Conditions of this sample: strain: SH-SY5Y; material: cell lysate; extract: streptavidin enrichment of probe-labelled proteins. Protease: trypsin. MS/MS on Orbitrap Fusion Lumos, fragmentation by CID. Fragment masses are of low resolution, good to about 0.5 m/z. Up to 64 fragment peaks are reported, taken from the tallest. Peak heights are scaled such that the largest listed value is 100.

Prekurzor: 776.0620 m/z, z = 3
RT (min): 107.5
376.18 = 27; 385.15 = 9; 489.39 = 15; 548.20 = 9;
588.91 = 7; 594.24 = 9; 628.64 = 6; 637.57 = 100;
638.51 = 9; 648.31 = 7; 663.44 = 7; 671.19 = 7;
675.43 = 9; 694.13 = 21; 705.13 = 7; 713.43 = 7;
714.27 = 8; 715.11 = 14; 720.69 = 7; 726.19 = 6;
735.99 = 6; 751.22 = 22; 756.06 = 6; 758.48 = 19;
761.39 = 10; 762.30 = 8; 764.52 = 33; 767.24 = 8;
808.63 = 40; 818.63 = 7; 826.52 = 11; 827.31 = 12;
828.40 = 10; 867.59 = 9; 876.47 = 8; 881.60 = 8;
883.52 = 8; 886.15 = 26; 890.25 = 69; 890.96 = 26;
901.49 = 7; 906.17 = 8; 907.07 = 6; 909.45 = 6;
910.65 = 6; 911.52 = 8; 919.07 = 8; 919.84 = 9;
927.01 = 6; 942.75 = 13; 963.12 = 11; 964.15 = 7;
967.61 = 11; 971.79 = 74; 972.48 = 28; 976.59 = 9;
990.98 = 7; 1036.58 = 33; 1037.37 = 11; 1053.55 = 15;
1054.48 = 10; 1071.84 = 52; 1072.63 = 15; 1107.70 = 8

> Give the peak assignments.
{"y1": 376.18, "y2": 489.39, "y3": 675.43, "y5": 876.47, "y7^2+": 588.91, "y8^2+": 637.57, "y9^2+": 694.13, "y10^2+": 751.22, "y11^2+": 808.63, "y12^2+": 890.25, "y13^2+": 971.79, "y15^2+": 1071.84, "b4": 385.15, "b5": 548.20, "b9": 1053.55, "b12^2+": 726.19, "b15^2+": 919.84, "b14^2+ or b7": 826.52, "b9 13C": 1054.48}

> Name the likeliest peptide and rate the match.
IAAEYYDNLPHYNSWIK(tmt) [0.99]